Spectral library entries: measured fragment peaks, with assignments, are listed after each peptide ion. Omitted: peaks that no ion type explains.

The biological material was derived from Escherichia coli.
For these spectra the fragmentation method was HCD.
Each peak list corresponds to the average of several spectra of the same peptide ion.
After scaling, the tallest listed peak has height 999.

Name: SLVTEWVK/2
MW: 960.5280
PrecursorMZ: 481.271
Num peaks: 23
72.081 396 imm. V
74.061 27 imm. T
84.045 28 imm. E-H2O
84.081 55 imm. K-NH3
86.097 378 imm. L/I
102.055 20 imm. E
129.102 94 y1-H2O
130.086 32 y1-NH3
147.113 73 y1
159.092 74 imm. W
173.128 999 a2
183.112 19 b2-H2O
201.123 354 b2
246.181 71 y2
286.155 18 int(WV)
312.155 49 int(VTE-H2O)
330.165 46 int(VTE)
417.176 73 int(TEW)
432.260 81 y3
561.305 54 y4
662.350 239 y5
743.403 21 y6-H2O
761.418 314 y6
Confidence: 0.99